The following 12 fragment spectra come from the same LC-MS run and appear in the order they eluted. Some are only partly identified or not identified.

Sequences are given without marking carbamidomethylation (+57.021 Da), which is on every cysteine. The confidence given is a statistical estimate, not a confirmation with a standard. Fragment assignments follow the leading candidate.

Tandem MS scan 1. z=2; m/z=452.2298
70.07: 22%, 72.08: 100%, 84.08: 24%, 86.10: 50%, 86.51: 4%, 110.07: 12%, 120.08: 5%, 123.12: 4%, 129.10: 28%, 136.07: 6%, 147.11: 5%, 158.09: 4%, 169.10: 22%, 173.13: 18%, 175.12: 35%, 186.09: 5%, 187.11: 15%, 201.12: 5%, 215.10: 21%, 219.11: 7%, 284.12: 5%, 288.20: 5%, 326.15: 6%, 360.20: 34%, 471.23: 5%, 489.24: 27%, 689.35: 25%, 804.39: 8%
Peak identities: y1 175.12, y3 360.20, y4 489.24, y6 689.35, y7 804.39, b2 215.10, y1-NH3 158.09, y4-H2O 471.23, b3-H2O 284.12, a2 187.11, internal-SL-CO 173.13, internal-GQ 186.09, internal-SL 201.12, immonium V 72.08, immonium L/I 86.10
Best candidate: VDSLEGQR (very likely, 90%)
Mass error: -0.8 ppm; Stretches of unproven order: S3-L4, G6-Q7

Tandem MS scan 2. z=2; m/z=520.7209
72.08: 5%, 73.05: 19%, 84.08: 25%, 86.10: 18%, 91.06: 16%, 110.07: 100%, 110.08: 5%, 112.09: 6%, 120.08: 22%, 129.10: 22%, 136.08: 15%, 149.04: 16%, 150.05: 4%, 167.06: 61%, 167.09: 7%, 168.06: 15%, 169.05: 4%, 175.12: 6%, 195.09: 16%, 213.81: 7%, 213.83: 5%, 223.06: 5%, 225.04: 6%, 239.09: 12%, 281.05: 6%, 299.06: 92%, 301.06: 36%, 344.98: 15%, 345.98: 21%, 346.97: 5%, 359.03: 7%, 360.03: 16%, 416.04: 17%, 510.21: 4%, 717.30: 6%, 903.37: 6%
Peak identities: none made
Best candidate: no reliable match

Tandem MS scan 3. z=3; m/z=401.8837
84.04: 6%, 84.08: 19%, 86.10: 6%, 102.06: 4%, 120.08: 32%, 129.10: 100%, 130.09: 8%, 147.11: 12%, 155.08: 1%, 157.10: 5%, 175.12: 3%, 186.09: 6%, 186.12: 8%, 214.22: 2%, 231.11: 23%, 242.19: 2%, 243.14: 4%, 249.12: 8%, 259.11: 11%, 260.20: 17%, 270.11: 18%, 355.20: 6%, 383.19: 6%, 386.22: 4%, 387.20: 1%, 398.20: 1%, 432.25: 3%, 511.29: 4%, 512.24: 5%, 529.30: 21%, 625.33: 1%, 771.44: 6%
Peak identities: y1 147.11, y2 260.20, y4 432.25, y5 529.30, y8 771.44, y8^2 386.22, y1-H2O 129.10, y1-NH3 130.09, y2-H2O 242.19, y5-H2O 511.29, b2-H2O 259.11, a1 102.06, a2 249.12, internal-GGK 243.14, internal-PGD 270.11, internal-PGDL 383.19, internal-KPGD 398.20, immonium E-H2O 84.04, immonium K-NH3 84.08, immonium L/I 86.10, immonium F 120.08
Best candidate: EFGVGGKPGDLK (very likely, 90%)
Mass error: -0.2 ppm; Stretches of unproven order: E1-V4, G5-K7, G9-D10

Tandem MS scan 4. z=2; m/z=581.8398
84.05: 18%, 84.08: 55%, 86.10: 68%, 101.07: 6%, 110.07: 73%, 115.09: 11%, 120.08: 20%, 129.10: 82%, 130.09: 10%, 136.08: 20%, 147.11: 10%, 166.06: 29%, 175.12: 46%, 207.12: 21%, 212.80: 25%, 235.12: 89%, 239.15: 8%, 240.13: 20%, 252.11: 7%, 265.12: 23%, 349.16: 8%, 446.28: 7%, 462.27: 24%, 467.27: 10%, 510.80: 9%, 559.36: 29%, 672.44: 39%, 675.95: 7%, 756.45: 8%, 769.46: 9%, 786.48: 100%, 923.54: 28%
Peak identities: y1 175.12, y4 446.28, y5 559.36, y6 672.44, y7 786.48, y8 923.54, y8^2 462.27, y9^2 510.80, b3 240.13, y7-NH3 769.46, a2 115.09, internal-PH-CO 207.12, internal-PH 235.12, internal-HN 252.11, internal-PHN 349.16, immonium L/I 86.10, immonium H 110.07
Best candidate: AAPHNLLATVR (near certain, 98%)
Mass error: +2.8 ppm; Stretches of unproven order: A8-V10

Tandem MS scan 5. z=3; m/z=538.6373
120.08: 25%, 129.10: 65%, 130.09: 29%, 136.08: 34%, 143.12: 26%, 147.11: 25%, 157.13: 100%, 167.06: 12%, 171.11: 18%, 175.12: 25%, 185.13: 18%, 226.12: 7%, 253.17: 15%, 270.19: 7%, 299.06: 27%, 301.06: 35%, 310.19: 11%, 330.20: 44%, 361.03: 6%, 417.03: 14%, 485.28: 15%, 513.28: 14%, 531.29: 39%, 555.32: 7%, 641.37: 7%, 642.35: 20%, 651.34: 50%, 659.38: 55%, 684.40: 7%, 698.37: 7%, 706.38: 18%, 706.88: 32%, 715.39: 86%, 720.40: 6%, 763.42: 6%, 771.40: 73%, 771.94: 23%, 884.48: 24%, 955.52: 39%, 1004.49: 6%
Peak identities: y1 147.11, y5 659.38, y5^2 330.20, y8 1004.49, y12^2 715.39, y13^2 771.94, b2 185.13, b9 955.52, y1-H2O 129.10, y1-NH3 130.09, y5-H2O 641.37, y5-NH3 642.35, y12-H2O^2 706.38, y12-NH3^2 706.88, y13-NH3^2 763.42, a2 157.13, internal-LG-CO 143.12, internal-LG 171.11, internal-LR 270.19, internal-LRNE 513.28
Best candidate: ALGLRVETDLRNEK (very likely, 90%)
Mass error: +0.2 ppm; Stretches of unproven order: G3-V6, E7-D9, L10-E13

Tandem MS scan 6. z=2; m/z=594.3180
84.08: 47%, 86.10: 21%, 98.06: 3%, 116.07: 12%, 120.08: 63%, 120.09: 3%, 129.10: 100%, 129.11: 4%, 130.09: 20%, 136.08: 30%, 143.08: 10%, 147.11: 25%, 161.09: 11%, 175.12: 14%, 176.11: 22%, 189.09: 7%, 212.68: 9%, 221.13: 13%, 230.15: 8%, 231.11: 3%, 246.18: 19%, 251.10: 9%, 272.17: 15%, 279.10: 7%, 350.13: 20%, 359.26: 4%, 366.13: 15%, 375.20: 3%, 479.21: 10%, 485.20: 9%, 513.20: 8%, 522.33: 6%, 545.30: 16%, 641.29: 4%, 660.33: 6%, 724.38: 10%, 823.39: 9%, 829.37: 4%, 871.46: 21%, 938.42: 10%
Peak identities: none made
Best candidate: no reliable match

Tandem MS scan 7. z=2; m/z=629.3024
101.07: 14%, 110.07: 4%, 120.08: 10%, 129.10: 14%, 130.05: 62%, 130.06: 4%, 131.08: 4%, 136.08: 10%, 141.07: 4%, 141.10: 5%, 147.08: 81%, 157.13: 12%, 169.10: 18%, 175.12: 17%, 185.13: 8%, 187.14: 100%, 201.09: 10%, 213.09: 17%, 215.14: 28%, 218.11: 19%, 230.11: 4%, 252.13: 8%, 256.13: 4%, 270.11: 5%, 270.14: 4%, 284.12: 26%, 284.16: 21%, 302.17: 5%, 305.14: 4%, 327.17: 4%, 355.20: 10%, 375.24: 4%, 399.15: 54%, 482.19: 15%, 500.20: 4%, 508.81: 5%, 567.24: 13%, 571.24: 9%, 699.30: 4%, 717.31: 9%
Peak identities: none made
Best candidate: no peptide assigned

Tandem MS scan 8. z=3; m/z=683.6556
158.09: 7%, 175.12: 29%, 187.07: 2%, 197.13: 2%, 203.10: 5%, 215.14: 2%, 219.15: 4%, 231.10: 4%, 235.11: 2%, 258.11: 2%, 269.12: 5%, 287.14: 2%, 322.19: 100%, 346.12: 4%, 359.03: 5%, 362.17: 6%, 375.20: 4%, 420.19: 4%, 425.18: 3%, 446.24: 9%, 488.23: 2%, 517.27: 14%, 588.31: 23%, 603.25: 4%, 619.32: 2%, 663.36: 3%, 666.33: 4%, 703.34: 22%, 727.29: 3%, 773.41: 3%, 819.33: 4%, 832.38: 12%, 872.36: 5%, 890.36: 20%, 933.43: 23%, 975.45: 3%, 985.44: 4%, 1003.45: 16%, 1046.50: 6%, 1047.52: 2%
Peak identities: none made
Best candidate: not identified

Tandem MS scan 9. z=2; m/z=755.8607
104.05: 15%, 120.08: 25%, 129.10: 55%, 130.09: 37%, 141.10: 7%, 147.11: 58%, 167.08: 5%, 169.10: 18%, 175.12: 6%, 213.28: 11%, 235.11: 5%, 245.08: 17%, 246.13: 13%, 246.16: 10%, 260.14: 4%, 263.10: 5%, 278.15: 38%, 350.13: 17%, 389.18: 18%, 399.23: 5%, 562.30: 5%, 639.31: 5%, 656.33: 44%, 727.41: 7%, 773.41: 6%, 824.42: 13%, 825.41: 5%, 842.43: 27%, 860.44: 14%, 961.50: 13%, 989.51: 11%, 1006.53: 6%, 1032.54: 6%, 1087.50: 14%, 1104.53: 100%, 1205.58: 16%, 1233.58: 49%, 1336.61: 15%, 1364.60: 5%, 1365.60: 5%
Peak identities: none made
Best candidate: none found

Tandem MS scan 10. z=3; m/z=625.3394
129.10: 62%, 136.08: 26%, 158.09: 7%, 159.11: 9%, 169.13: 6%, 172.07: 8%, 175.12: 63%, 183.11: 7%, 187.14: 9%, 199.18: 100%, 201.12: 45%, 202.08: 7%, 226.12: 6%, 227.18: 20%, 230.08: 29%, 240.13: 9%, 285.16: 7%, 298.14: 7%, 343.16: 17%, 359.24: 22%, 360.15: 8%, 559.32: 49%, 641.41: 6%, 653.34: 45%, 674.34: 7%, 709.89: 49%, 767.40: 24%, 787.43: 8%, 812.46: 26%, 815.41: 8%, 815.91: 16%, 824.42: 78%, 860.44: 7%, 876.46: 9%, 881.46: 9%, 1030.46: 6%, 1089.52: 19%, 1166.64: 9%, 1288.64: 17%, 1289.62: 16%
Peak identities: y1 175.12, y3 359.24, y5 559.32, y6 674.34, y7 787.43, y12^2 653.34, y13^2 709.89, y14^2 767.40, y15^2 824.42, b2 227.18, y1-NH3 158.09, y12-NH3 1288.64, y15-H2O^2 815.41, y15-NH3^2 815.91, a2 199.18, internal-IS-H2O 183.11, internal-IS 201.12, internal-ND-CO 202.08, internal-ND 230.08, internal-IND 343.16
Best candidate: LINDISSTSRLDAELAR (near certain, 99%)
Mass error: +3.1 ppm; Stretches of unproven order: S6-R10, A13-E14, L15-A16

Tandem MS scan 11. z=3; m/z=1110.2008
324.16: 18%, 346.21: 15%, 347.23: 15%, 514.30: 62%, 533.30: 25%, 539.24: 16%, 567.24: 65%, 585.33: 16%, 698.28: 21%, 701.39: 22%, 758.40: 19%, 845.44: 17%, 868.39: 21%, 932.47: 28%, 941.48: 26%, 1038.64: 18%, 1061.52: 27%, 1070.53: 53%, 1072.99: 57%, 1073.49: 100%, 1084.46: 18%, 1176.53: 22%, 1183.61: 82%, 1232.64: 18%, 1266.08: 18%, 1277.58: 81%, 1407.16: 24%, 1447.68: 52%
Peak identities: none made
Best candidate: unassigned

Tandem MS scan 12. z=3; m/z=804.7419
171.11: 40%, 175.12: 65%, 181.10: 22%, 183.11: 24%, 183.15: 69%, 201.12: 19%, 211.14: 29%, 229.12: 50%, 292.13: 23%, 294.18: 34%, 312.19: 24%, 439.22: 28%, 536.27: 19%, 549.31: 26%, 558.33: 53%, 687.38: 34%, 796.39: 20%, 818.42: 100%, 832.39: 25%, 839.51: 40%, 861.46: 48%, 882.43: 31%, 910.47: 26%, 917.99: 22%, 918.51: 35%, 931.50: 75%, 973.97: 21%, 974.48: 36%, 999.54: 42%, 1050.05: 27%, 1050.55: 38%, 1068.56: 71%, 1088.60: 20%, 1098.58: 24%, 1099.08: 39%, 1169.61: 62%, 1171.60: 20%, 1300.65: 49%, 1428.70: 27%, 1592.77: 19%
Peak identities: none made
Best candidate: unidentified

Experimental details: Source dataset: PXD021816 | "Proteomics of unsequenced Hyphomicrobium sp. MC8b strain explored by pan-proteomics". The sample is from Hyphomicrobium sp. MC8b. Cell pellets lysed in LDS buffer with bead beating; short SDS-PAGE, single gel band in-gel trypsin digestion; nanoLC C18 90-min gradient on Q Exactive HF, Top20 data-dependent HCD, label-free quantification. Sample conditions: strain: MC8b; material: cells; medium: mineral minimal medium; time: exponential phase; genome: PRJEB40967. Proteolysis was carried out with trypsin. The data come from Q Exactive HF.